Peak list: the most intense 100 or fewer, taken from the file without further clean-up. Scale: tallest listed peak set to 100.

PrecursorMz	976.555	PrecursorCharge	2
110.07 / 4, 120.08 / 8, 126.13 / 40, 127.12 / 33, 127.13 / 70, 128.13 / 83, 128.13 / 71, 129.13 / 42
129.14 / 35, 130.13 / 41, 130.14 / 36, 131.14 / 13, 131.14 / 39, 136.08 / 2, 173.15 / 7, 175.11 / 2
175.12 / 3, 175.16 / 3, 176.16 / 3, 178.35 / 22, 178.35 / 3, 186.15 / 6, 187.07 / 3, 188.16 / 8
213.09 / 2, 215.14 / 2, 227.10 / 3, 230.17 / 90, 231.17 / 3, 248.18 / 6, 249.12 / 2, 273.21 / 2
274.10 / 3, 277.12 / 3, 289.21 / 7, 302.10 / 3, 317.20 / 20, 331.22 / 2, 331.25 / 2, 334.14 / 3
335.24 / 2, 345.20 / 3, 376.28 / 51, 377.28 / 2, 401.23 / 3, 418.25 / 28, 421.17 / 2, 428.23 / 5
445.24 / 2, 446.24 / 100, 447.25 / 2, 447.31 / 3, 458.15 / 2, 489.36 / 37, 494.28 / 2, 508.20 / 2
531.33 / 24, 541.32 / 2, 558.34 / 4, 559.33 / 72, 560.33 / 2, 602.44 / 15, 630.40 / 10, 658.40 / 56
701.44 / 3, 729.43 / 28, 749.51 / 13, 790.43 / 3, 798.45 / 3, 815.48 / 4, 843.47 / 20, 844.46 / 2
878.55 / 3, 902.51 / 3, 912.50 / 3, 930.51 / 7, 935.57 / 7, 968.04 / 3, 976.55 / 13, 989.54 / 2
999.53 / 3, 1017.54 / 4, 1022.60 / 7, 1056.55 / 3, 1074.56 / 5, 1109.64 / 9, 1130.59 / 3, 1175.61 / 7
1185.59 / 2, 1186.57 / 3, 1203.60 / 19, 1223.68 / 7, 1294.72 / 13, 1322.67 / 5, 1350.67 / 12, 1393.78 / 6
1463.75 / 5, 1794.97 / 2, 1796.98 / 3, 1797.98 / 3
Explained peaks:
376.28  y1 +K(tmt)
489.36  y2 +L
602.44  y3 +I
749.51  y4 +F
878.55  y5 +E
935.57  y6 +G
1022.60  y7 +S
1109.64  y8 +S
1223.68  y9 +N
1294.72  y10 +A
1393.78  y11 +V
317.20  b1 +(tmt)-S
446.24  b2 +E
559.33  b3 +I
658.40  b4 +V
729.43  b5 +A
843.47  b6 +N
930.51  b7 +S
1017.54  b8 +S
1074.56  b9 +G
1203.60  b10 +E
1350.67  b11 +F
1463.75  b12 +I
428.23  b2-H2O
541.32  b3-H2O
912.50  b7-H2O
999.53  b8-H2O
1056.55  b9-H2O
1185.59  b10-H2O
1186.57  b10-NH3
289.21  a1
418.25  a2
531.33  a3
630.40  a4
701.44  a5
815.48  a6
902.51  a7
989.54  a8
1175.61  a10
1322.67  a11
968.04  p-NH3 2+
976.55  p 2+
187.07  internal-GE
249.12  internal-EF-CO
274.10  internal-SGE
277.12  internal-EF
334.14  internal-GEF
421.17  internal-SGEF
120.08  F immonium
230.17  whole tag
126.13  reporter ion
127.12  reporter ion
127.13  reporter ion
128.13  reporter ion
128.13  reporter ion
129.13  reporter ion
129.14  reporter ion
130.13  reporter ion
130.14  reporter ion
131.14  reporter ion
131.14  reporter ion
231.17  whole tag isotope
377.28  y1 isotope
447.25  b2 isotope
560.33  b3 isotope
Putative peptide: (tmt)-SEIVANSSGEFILK(tmt)
Est. probability: 0.99
Modified residues: a TMT 6/10/11-plex tag on the N-terminus and a TMT 6/10/11-plex tag on K14
Monoisotopic mass: 1951.1032 Da
Backbone bonds with an ion: 13 of 13
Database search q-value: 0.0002

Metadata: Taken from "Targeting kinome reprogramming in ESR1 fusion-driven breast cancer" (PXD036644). The study's record names Homo sapiens and Mus musculus. The study profiles proteome, phosphoproteome and enriched kinome of estrogen receptor-positive breast cancer patient-derived xenograft tumors, including ESR1 fusion-driven models, to find kinase reprogramming that could be targeted. Tumors were compared in multiplexed TMT experiments with deep fractionation and by targeted kinobead assays. Sample details: material: patient-derived xenograft tumor; clinical group: ER-positive breast cancer; fraction: 04. Protease for the digest: trypsin. Fragment spectra were generated by HCD and measured on LTQ Orbitrap.